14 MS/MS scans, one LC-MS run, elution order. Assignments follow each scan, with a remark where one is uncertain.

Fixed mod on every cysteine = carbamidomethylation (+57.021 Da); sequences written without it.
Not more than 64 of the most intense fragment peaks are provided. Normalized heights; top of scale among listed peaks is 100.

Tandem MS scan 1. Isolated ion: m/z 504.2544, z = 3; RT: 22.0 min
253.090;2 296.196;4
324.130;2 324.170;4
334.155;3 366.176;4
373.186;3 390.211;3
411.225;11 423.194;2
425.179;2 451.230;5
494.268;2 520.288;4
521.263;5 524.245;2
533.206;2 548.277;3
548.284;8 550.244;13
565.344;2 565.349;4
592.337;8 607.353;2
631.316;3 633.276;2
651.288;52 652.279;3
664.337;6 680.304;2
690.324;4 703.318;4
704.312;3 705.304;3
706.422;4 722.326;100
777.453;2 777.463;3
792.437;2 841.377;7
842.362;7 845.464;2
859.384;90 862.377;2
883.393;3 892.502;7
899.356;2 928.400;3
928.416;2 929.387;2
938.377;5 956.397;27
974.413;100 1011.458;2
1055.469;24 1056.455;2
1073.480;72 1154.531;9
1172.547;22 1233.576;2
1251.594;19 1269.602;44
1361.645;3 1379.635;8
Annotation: no ion series assigned
Possible sequences: no reliable match
Neutral mass: 1509.741 Da

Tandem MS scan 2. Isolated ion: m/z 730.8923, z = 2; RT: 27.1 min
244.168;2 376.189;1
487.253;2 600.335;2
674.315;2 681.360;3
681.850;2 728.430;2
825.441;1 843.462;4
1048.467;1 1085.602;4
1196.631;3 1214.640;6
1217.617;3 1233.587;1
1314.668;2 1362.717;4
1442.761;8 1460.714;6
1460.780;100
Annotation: no ion series assigned
Possible sequences: no reliable match
Neutral mass: 1459.770 Da

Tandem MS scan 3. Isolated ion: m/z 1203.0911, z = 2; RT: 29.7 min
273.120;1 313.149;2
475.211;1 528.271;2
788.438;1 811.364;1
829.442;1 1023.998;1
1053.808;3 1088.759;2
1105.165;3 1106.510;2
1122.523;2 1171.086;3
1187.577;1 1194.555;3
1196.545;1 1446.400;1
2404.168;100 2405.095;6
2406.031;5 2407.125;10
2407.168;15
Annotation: no ion series assigned
Possible sequences: unassigned
Neutral mass: 2404.168 Da

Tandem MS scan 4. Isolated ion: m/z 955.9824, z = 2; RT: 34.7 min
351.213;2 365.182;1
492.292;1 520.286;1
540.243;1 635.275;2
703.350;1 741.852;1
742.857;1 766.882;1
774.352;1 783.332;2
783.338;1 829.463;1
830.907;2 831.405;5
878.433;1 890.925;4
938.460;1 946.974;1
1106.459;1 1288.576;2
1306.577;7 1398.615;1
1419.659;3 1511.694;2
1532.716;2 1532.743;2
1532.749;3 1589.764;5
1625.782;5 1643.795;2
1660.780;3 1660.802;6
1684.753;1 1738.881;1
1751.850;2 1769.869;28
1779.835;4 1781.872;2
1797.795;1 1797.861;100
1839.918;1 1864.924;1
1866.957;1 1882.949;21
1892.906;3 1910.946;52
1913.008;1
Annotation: no ion series assigned
Possible sequences: unknown
Neutral mass: 1909.950 Da

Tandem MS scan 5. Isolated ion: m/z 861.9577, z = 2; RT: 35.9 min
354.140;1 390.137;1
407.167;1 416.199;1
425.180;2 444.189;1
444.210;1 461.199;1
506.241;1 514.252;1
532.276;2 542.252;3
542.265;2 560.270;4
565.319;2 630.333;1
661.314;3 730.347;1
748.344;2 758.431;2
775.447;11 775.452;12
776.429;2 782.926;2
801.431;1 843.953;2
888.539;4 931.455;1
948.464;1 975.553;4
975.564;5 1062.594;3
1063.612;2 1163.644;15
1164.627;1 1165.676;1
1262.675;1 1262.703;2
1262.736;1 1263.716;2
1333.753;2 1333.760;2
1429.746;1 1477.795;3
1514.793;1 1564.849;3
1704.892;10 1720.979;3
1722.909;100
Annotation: 975.553 -> y(8), 1062.594 -> y(9), 661.314 -> b(6), 532.276 -> b(5), 748.344 -> b(7), 730.347 -> b(7)-H2O
Possible sequences: {"GIFDVESPKIFDEVK": "low"}
Neutral mass: 1721.901 Da

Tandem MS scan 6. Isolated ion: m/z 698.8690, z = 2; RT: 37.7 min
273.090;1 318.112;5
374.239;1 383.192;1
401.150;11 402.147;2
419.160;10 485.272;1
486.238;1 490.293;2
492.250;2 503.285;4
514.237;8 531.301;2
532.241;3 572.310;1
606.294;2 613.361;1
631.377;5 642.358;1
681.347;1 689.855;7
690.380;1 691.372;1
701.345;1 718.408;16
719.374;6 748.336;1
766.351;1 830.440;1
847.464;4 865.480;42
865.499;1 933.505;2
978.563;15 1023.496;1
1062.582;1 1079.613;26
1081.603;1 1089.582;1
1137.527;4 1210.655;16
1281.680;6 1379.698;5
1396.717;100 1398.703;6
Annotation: no ion series assigned
Possible sequences: not identified
Neutral mass: 1395.723 Da

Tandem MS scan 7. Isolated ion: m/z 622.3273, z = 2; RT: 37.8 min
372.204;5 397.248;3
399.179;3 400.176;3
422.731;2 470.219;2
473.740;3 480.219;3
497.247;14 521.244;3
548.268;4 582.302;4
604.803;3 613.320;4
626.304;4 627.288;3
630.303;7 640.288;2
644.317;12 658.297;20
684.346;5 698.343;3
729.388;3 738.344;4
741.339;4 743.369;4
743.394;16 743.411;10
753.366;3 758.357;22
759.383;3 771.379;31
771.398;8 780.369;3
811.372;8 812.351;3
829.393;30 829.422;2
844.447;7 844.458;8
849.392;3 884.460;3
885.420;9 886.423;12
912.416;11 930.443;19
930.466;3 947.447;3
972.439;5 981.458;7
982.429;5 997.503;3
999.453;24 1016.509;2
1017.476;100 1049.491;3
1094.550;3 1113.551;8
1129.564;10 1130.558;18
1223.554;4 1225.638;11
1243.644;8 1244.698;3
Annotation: no ion series assigned
Possible sequences: unidentified
Neutral mass: 1242.640 Da

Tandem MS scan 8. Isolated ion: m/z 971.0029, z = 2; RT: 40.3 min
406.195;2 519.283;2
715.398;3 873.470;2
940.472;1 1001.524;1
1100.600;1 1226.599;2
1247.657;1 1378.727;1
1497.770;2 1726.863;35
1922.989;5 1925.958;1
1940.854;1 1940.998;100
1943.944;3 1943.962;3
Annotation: no ion series assigned
Possible sequences: unassigned
Neutral mass: 1939.991 Da

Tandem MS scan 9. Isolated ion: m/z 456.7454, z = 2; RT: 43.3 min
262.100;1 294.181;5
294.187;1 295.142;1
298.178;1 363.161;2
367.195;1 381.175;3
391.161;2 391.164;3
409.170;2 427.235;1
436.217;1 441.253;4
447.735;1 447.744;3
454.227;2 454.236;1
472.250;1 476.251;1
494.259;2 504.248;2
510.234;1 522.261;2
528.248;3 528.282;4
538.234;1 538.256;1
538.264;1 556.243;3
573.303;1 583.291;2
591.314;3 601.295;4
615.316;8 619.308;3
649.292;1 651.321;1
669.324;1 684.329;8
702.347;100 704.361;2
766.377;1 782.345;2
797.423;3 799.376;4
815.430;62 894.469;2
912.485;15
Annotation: no ion series assigned
Possible sequences: unassigned
Neutral mass: 911.476 Da

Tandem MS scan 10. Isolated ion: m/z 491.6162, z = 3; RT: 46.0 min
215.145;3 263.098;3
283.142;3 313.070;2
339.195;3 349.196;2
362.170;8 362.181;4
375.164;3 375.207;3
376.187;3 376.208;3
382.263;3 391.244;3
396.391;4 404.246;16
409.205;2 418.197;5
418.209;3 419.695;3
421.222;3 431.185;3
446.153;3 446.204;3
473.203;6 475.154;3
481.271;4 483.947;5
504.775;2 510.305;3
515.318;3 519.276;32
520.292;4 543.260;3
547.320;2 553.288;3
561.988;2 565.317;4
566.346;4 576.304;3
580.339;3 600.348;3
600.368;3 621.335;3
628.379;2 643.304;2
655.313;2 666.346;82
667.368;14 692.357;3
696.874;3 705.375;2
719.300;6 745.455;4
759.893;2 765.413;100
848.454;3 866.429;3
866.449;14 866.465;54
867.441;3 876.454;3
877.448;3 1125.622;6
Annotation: no ion series assigned
Possible sequences: unidentified
Neutral mass: 1471.827 Da
Part of the spectrum fits: LTVFDISGK (2+), giving 519.276 -> y(5), 576.304 -> b(5), 666.346 -> y(6), 765.413 -> y(7), 866.465 -> y(8)

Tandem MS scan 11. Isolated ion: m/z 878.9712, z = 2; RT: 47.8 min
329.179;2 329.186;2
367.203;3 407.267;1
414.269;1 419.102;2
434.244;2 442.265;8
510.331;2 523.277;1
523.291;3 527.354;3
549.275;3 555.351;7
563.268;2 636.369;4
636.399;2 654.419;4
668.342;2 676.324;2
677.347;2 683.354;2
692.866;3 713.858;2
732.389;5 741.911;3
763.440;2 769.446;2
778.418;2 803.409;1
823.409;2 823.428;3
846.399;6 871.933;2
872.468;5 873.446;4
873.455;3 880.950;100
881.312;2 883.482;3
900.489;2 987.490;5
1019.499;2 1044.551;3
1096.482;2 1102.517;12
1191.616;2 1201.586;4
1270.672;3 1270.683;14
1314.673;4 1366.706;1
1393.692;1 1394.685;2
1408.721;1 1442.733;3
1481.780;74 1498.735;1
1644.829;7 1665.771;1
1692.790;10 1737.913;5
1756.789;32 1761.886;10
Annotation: no ion series assigned
Possible sequences: none found
Neutral mass: 1755.928 Da
Part of the spectrum fits: LSLQIVDNPVQNGMVK (2+), giving 434.244 -> y(4), 442.265 -> b(4), 555.351 -> b(5), 654.419 -> b(6), 769.446 -> b(7), 872.468 -> y(8)

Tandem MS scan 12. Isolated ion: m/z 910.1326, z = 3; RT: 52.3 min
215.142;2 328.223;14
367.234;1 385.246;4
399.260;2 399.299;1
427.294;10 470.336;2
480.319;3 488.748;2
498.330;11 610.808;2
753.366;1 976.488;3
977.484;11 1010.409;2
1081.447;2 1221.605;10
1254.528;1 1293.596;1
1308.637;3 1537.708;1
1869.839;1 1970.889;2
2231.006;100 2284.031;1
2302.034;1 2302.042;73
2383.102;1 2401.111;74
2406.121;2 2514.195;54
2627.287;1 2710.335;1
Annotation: 2401.111 -> y(20), 2514.195 -> y(21), 328.223 -> b(3), 385.246 -> y(6)-H2O++, 1308.637 -> y(11), 215.142 -> b(2), 2627.287 -> y(22), 2383.102 -> y(20)-H2O
Possible sequences: {"TLLYDSSHNLLYESSAM[Oxidation]IQRRSK": "low"}
Neutral mass: 2727.376 Da

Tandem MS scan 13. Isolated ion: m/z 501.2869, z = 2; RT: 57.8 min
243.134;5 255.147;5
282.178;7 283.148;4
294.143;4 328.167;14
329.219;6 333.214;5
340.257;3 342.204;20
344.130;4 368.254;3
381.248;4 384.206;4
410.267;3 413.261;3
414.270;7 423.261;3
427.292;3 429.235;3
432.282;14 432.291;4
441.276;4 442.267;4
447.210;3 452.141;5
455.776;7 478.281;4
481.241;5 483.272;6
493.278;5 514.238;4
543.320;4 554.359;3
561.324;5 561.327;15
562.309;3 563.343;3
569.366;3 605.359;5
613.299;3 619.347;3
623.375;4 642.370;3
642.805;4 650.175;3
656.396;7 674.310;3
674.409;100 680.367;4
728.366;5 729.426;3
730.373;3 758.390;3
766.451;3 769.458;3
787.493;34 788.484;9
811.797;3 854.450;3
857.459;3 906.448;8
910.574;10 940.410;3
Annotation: no ion series assigned
Possible sequences: no reliable match
Neutral mass: 1000.559 Da

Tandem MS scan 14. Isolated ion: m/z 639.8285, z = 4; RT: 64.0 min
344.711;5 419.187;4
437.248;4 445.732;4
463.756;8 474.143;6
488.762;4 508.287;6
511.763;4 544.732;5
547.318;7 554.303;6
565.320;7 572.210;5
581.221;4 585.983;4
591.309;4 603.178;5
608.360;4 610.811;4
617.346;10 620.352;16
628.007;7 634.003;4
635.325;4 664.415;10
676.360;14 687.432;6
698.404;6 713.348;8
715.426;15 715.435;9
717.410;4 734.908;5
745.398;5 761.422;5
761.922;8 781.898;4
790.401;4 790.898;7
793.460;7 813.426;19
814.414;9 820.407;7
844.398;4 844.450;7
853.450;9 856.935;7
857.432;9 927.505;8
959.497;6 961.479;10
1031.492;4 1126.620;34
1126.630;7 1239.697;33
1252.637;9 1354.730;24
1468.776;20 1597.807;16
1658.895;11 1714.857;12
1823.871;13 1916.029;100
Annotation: no ion series assigned
Possible sequences: no reliable match
Neutral mass: 2555.285 Da
Part of the spectrum fits: KEHLVEATNTEVKVYR (3+), giving 437.248 -> y(3), 508.287 -> b(4), 664.415 -> y(5), 793.460 -> y(6), 1658.895 -> y(14)

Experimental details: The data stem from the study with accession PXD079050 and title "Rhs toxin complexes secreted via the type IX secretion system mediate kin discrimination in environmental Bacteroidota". Species sampled: Chryseobacterium nematophagum. Sample conditions: material: culture supernatant (secreted proteins); genotype: wild type; time: overnight culture; extract: TCA precipitation. The protease here was trypsin. Instrument for these spectra: timsTOF HT.